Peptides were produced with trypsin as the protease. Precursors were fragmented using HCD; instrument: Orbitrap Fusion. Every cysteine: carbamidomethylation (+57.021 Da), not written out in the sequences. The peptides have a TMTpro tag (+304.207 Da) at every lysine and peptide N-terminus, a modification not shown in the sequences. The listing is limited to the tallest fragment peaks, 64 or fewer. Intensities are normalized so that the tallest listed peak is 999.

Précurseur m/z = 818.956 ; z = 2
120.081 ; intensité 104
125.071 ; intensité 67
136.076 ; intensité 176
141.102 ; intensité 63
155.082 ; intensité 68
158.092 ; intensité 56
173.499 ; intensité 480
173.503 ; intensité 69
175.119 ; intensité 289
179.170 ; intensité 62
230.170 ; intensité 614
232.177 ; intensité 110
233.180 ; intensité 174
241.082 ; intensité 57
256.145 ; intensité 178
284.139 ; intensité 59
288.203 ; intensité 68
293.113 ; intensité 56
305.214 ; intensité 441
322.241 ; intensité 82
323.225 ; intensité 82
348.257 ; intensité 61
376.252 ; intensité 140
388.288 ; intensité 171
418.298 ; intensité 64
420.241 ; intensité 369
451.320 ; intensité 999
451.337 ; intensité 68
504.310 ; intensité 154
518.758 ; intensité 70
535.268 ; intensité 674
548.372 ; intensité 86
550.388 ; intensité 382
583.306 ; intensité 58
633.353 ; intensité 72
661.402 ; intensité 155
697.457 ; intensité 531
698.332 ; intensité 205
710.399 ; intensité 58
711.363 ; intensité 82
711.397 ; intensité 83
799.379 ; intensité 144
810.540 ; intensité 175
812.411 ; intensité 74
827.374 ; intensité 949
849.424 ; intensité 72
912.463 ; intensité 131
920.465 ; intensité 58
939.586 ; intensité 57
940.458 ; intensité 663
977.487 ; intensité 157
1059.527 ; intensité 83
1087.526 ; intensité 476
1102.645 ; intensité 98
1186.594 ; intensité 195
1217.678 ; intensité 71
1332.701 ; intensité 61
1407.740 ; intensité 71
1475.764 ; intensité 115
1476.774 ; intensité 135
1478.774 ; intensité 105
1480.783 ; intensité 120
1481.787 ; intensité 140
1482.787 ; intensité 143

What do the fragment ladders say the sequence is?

Precursor (2+) at m/z 818.956: neutral mass 1635.897 Da.

y series, C-terminal end first, starting from the mass of water plus a proton (19.018):
y1 451.320: +432.302 = K(+304.21)
y2 550.388: +99.068 = V
y3 697.457: +147.069 = F
y4 810.540: +113.083 = L/I
y5 939.586: +129.046 = E
y6 1102.645: +163.059 = Y
y7 1217.678: +115.033 = D
Difference between MH+ and the last y ion: 419.23 = D with the terminal +304.21

b series, N-terminal residue first, counted from a proton (1.007):
b1 420.241: +419.234 = D with the terminal +304.21
b2 535.268: +115.027 = D
b3 698.332: +163.064 = Y
b4 827.374: +129.042 = E
b5 940.458: +113.084 = L/I
b6 1087.526: +147.068 = F
b7 1186.594: +99.068 = V
Interval from the last b ion to the full peptide (MH+ less H2O): 432.30 = K(+304.21)

The matching peptide is DDYEIFVK; 1635.901 Da is its calculated mass. The masses do not tell L from I, so that choice is not read from the ladders.

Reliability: near certain, 99%
Fragment matches: immonium F = 120.08; immonium Y = 136.08; int. YE = 293.11; cleaved tag = 305.21; b1 = 420.24; y1 = 451.32; b2 = 535.27; y2 = 550.39; y3 = 697.46; b3 = 698.33; a4 = 799.38; y4 = 810.54; b4 = 827.37; a5 = 912.46; y5 = 939.59; b5 = 940.46; a6 = 1059.53; b6 = 1087.53; y6 = 1102.65; b7 = 1186.59; y7 = 1217.68